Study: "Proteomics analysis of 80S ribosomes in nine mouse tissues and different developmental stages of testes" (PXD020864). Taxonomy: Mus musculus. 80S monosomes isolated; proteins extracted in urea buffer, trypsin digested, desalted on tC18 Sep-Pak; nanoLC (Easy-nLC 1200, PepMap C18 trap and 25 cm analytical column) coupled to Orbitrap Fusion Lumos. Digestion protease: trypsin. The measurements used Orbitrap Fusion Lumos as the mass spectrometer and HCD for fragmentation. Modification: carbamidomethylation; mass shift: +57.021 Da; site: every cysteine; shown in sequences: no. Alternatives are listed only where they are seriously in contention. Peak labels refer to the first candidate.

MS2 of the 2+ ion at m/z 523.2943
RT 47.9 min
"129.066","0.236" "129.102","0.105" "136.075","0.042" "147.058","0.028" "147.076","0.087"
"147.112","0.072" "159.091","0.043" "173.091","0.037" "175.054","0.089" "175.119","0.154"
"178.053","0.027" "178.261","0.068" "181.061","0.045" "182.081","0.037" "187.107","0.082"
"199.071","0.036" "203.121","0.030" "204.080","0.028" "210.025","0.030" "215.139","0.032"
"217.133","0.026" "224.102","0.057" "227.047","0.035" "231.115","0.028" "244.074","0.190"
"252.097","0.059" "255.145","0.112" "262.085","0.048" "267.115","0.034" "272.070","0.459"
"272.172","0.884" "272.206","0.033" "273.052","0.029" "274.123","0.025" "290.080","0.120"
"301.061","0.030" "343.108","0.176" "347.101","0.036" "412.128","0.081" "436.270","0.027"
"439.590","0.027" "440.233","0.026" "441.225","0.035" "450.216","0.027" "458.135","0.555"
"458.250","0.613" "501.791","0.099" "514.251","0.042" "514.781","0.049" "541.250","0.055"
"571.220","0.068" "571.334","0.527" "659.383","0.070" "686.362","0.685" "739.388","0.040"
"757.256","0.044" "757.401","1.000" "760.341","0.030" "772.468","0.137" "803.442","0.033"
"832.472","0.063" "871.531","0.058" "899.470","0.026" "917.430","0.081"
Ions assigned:
| m/z | ion |
|---|---|
| 147.112 | y1 |
| 659.383 | y5 |
| 772.468 | y6 |
| 871.531 | y7 |
| 436.270 | y7²⁺ |
| 175.054 | b1 |
| 274.123 | b2 |
| 899.470 | b7 |
| 129.102 | y1-H2O |
| 147.058 | a1 |
| 514.781 | precursor-NH3²⁺ |
Plausible peptides:
- (+43.01)-MVINRLEK - 25%
- something unlisted - 75%
Precursor neutral mass: 1044.574 Da